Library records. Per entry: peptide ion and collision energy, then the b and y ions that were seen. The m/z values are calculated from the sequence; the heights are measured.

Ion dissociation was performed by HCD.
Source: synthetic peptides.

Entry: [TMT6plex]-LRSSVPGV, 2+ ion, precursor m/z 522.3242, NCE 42
118.086   4 "y1"
175.108   8 "y2"
272.160   100 "y3"
337.213   47 "b4 2+"
343.254   9 "b1"
371.229   3 "y4"
386.748   16 "b5 2+"
435.274   13 "b6 2+"
463.785   12 "b7 2+"
499.355   5 "b2"
586.387   3 "b3"
673.419   26 "b4"
772.488   26 "b5"
926.562   4 "b7"

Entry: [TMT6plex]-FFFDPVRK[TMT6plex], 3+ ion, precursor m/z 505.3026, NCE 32
364.753   100 "y4 2+"
376.276   2 "y1"
377.239   2 "b1"
524.307   2 "b2"
569.335   1 "y7 2+"
671.375   2 "b3"
786.402   37 "b4"

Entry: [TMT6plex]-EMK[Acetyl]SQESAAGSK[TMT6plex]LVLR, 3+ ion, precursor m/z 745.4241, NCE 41
175.119   100 "y1"
288.203   16 "y2"
330.683   14 "b3 2+"
359.213   98 "b1"
374.199   18 "b4 2+"
387.271   15 "y3"
438.228   3 "b5 2+"
490.253   40 "b2"
500.355   8 "y4"
501.337   10 "y7 2+"
502.750   6 "b6 2+"
536.856   5 "y8 2+"
572.374   7 "y9 2+"
615.890   16 "y10 2+"
660.359   69 "b3"
680.411   3 "y11 2+"
747.391   36 "b4"
787.957   7 "y13 2+"
867.958   8 "b12 2+"
875.449   19 "b5"
924.500   5 "b13 2+"
938.530   6 "y15 2+"
1001.667   13 "y7"
1004.492   9 "b6"
1030.577   7 "b15 2+"
1072.704   12 "y8"
1091.524   6 "b7"
1143.741   11 "y9"
1162.561   3 "b8"
1230.773   15 "y10"
1359.816   7 "y11"
1574.906   6 "y13"

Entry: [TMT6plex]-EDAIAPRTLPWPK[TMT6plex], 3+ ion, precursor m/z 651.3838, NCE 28
237.168   4 "y2 2+"
359.213   14 "b1"
376.276   9 "y1"
378.734   19 "y4 2+"
435.276   3 "y5 2+"
473.328   59 "y2"
474.240   65 "b2"
491.780   27 "b7 2+"
542.303   14 "b8 2+"
545.277   11 "b3"
598.845   27 "b9 2+"
612.377   11 "y8 2+"
647.895   13 "y9 2+"
658.361   12 "b4"
659.408   8 "y3"
704.437   13 "y10 2+"
729.398   28 "b5"
739.956   100 "y11 2+"
756.461   38 "y4"
797.469   19 "y12 2+"
869.545   4 "y5"
970.592   6 "y6"

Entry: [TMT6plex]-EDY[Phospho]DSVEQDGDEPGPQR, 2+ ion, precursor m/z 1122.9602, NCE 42
175.119   22 "y1"
303.178   2 "y2"
359.213   24 "b1"
400.230   8 "y3"
457.252   7 "y4"
474.240   42 "b2"
554.305   100 "y5"
683.347   49 "y6"
717.269   6 "b3"
832.296   28 "b4"
855.396   32 "y8"
919.328   11 "b5"
1018.397   5 "b6"
1098.481   5 "y10"
1147.439   6 "b7"
1227.524   4 "y11"
1390.525   2 "b9"
1413.624   8 "y13"
1562.573   3 "b11"

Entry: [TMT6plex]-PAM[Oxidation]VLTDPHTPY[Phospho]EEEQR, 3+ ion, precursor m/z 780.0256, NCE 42
175.119   61 "y1"
303.178   81 "y2"
327.223   3 "b1"
398.260   65 "b2"
432.220   28 "y3"
515.698   37 "y7 2+"
545.295   45 "b3"
561.263   25 "y4"
566.221   4 "y8 2+"
634.751   5 "y9 2+"
644.364   37 "b4"
683.277   3 "y10 2+"
690.305   15 "y5"
757.448   9 "b5"
858.496   4 "b6"
933.335   14 "y6"
973.523   38 "b7"
1030.388   100 "y7"
1131.435   33 "y8"
1268.494   4 "y9"
1365.547   5 "y10"

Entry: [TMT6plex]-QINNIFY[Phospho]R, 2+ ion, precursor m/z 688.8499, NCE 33
175.119   79 "y1"
358.229   100 "b1"
418.149   14 "y2"
471.313   47 "b2"
565.217   24 "y3"
585.356   24 "b3"
678.301   14 "y4"
699.399   72 "b4"
792.344   18 "y5"
812.483   67 "b5"
906.387   43 "y6"
959.551   44 "b6"
1019.471   58 "y7"
1202.581   32 "b7"

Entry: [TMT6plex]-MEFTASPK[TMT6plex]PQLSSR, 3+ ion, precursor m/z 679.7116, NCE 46
175.119   67 "y1"
262.151   11 "y2"
349.183   13 "y3"
361.211   50 "b1"
462.267   40 "y4"
490.253   100 "b2"
571.348   9 "y8 2+"
590.326   6 "y5"
614.864   3 "y9 2+"
637.322   48 "b3"
675.878   10 "b8 2+"
687.378   56 "y6"
738.369   43 "b4"
774.441   4 "y12 2+"
809.406   27 "b5"
896.439   22 "b6"
1228.721   6 "y9"
1299.758   6 "y10"
1400.806   3 "y11"